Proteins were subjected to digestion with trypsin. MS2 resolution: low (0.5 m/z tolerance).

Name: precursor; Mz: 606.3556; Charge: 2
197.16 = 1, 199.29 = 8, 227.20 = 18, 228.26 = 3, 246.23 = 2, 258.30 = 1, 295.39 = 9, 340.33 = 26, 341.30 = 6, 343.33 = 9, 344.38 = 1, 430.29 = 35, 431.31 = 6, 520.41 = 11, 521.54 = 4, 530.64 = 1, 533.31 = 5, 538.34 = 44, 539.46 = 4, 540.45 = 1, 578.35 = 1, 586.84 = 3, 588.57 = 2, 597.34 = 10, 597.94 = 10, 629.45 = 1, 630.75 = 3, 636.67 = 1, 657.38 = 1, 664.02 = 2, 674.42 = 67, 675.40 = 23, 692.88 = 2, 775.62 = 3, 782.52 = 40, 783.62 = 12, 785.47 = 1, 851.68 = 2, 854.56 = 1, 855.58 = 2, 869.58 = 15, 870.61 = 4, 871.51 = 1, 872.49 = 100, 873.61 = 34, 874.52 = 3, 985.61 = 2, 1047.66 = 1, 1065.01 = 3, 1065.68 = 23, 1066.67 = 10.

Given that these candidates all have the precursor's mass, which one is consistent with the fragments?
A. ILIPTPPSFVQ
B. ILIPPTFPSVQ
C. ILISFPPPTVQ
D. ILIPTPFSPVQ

Chosen: D (ILIPTPFSPVQ). A count of matched b and y ions gives 9 for A, 9 for B, 7 for C and 13 for D.

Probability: 0.99
Fragment annotation:
ion	m/z
a2	199.29
b2	227.20
y2	246.23
b3	340.33
y3	343.33
y4	430.29
y4 iso1	431.31
b5-18	520.41
b5-18 iso1	521.54
b5	538.34
b5 iso1	539.46
p-18^2	597.34
y6	674.42
y6 iso1	675.40
b7	782.52
b7 iso1	783.62
b8-18	851.68
y8-17	855.58
b8	869.58
b8 iso1	870.61
y8	872.49
y8 iso1	873.61
b10-18	1047.66
b10	1065.68
b10 iso1	1066.67